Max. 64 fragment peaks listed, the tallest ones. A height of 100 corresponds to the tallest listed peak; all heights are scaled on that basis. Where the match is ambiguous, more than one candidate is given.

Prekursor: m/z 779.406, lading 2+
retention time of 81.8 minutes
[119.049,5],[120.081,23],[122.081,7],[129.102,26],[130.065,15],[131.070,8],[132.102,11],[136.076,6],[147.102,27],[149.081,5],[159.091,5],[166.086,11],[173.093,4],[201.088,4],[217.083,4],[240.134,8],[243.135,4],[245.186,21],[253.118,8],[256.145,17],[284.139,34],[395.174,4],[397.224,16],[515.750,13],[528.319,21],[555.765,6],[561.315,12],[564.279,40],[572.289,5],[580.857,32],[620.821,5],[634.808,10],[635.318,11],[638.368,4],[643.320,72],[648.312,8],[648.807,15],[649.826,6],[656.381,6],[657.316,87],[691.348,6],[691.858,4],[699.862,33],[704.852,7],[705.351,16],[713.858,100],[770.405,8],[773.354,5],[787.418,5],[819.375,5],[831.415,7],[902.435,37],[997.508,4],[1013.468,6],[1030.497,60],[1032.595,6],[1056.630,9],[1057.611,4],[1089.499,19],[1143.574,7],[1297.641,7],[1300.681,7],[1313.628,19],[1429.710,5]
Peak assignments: y1 +L 132.102; y2 +L 245.186; y4 +PW 528.319; y5 +Q 656.381; y8 +PED 997.508; y10 +FR 1300.681; y11 +E 1429.710; b4 561.315; b6 +PE 787.418; b7 +D 902.435; b8 +Q 1030.497; b8 2+ 515.750; b9 2+ +P 564.279; b10 +W 1313.628; b10 2+ 657.316; b11 2+ +L 713.858; b2-H2O 240.134; b8-NH3 1013.468; b9-NH3 2+ 555.765; b10-H2O 2+ 648.312; b10-NH3 2+ 648.807; b11-H2O 2+ 704.852; b11-NH3 2+ 705.351; prec-H2O 2+ 770.405; int. PW-CO 256.145; int. PW 284.139; int. PWL 397.224; immonium F 120.081; immonium W 159.091
Interpretation: KEFRPEDQPWLL - firm
PTMs: none
Calculated mass: 1556.7987 Da
Bonds covered: 9 of 11
Protein's organism: Homo sapiens
Order taken from the database: F3-R4, P5-E6

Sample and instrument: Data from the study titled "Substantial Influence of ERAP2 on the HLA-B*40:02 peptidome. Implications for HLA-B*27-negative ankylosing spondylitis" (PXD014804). The sample under study is from Homo sapiens. There was no protease digestion in this experiment. The mass spectrometer used was Q Exactive, with HCD as the fragmentation method.